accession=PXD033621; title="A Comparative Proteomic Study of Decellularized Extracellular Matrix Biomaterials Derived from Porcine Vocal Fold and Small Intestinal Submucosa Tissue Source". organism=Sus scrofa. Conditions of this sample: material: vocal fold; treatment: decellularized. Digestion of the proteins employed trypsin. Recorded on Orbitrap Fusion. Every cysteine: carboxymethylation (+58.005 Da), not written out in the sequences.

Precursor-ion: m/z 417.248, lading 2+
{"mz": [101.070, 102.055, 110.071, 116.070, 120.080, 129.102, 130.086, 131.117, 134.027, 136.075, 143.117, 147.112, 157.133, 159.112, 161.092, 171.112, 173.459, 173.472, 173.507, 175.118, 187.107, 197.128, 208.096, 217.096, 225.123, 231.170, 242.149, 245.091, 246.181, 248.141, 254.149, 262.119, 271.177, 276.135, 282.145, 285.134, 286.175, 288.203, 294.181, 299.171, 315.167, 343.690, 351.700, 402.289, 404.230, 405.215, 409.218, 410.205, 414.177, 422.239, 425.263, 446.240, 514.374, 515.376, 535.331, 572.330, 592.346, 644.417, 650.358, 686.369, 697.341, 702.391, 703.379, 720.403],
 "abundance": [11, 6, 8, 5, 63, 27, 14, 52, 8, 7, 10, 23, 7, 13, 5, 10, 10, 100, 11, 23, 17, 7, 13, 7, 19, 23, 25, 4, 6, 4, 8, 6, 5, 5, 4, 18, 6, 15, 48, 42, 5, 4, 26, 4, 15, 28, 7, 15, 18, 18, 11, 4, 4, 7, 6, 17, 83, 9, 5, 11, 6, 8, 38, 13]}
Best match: LQGIQFK [confident, 99%]
Mods: none | Elemental formula: C39H64N10O10 | Monoisotopic mass: 832.4807 Da | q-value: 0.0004 | Order not shown by the fragments: none
Assigned peaks:
101.07,Q immonium
120.08,F immonium
129.10,y1-H2O
130.09,y1-NH3
143.12,int GI-CO
147.11,y1
171.11,int GI
225.12,b2-NH3
242.15,b2
248.14,int QF-CO
271.18,a3
276.14,int QF
282.15,b3-NH3
294.18,y2
299.17,b3
404.23,y3-H2O
405.22,y3-NH3
422.24,y3
446.24,int GIQF
592.35,y5
703.38,y6-NH3
720.40,y6